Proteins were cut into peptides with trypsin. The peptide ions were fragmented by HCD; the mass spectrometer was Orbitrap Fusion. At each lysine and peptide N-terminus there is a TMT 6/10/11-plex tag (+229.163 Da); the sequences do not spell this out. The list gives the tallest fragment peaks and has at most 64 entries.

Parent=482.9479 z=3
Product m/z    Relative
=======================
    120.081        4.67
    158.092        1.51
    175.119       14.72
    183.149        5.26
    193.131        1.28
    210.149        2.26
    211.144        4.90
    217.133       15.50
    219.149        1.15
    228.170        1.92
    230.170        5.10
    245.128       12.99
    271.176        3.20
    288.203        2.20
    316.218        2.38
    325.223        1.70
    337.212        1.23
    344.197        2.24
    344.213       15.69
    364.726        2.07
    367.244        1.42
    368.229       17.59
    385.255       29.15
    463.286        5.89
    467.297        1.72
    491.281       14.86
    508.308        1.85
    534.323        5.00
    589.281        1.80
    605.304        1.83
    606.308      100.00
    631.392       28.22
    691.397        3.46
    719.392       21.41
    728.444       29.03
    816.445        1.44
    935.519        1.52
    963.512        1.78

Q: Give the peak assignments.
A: {"175.119": "y1 +R", "288.203": "y2 +L", "385.255": "y3 +P", "193.131": "y3^2+", "631.392": "y5 +FV", "728.444": "y6 +P", "364.726": "y6^2+", "344.213": "b1 +N", "491.281": "b2 +F", "606.308": "b3 +D", "719.392": "b4 +L", "816.445": "b5 +P", "963.512": "b6 +F", "158.092": "y1-NH3", "271.176": "y2-NH3", "367.244": "y3-H2O", "368.229": "y3-NH3", "467.297": "y4-NH3", "589.281": "b3-NH3", "316.218": "a1", "463.286": "a2", "691.397": "a4", "935.519": "a6", "183.149": "internal LP-CO", "211.144": "internal LP", "217.133": "internal PF-CO", "245.128": "internal PF", "344.197": "internal PFV", "120.081": "F immonium", "230.170": "tag ion"}

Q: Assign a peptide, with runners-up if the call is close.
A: NFDLPFVPLR
Reliability: very strong, 99%

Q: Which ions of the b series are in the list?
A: b1, b2, b3, b4, b5 and b6.

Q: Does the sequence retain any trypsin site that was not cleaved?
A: No.

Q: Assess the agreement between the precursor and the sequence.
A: Since the calculated m/z is 482.9484, the error works out to -1.0 ppm.

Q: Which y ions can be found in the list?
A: y1, y2, y3, y5 and y6.